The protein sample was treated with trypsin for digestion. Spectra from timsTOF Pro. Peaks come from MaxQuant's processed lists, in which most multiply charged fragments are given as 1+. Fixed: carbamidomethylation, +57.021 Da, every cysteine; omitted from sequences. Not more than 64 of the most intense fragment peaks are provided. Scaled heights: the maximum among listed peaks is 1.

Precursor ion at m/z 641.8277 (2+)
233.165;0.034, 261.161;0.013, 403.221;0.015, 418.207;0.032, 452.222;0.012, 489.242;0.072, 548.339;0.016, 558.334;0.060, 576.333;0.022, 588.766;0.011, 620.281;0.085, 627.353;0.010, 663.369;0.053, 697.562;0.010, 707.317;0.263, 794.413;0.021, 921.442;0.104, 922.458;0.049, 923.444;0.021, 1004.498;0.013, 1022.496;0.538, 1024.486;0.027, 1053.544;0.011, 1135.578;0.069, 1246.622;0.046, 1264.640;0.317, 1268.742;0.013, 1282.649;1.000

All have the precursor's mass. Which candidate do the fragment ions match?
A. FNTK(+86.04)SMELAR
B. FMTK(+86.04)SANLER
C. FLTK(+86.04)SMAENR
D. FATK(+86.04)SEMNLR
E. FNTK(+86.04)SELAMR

C = FLTK(+86.04)SMAENR. The counts of b and y ions that match are 1 for A, 1 for B, 11 for C, 1 for D and 2 for E.

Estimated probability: 90%
Assignments: {"233.17": "a2", "261.16": "b2", "403.22": "int. TK(+86.04)S", "418.21": "y3", "452.22": "y7-H2O++", "489.24": "y4", "558.33": "b4-H2O", "576.33": "b4", "620.28": "y5", "663.37": "b5", "707.32": "y6", "794.41": "b6", "921.44": "y7", "1004.50": "y8-H2O", "1022.50": "y8", "1135.58": "y9", "1282.65": "precursor"}